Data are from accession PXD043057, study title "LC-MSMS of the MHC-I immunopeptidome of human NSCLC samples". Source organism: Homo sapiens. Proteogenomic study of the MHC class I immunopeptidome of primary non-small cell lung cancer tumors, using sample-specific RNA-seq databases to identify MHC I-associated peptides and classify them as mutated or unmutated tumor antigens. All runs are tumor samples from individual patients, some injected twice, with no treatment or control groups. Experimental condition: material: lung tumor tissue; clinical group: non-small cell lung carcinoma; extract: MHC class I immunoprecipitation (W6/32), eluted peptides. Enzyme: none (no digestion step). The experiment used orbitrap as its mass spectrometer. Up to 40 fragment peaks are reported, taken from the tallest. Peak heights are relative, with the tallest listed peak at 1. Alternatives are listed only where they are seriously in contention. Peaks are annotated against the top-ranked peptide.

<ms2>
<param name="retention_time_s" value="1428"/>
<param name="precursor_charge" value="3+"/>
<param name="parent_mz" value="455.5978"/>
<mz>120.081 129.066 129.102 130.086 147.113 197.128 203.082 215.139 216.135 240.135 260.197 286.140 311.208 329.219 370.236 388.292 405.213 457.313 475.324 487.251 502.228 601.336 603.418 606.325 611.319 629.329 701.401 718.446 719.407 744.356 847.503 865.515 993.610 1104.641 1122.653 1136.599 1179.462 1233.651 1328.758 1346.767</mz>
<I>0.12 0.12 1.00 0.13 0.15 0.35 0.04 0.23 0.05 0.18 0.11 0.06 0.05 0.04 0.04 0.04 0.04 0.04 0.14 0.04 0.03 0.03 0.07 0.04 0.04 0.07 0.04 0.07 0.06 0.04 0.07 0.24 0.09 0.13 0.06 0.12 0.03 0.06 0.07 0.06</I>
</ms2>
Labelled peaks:
147.113	y1 +K
260.197	y2 +L
388.292	y3 +K
475.324	y4 +S
603.418	y5 +K
718.446	y6 +D
865.515	y7 +F
993.610	y8 +K
1122.653	y9 +E
129.102	y1-H2O
130.086	y1-NH3
457.313	y4-H2O
847.503	y7-H2O
1104.641	y9-H2O
629.329	b5-H2O
744.356	b6-H2O
215.139	a2
216.135	internal KS
311.208	internal SKL-H2O
329.219	internal SKL
405.213	internal EKF
120.081	immonium F
Proposed sequence: EIEKFDKSKLK
Estimated probability: 0.99
Error: +0.3 ppm
Intensity explained: 68%
Bond coverage: 9 of 10
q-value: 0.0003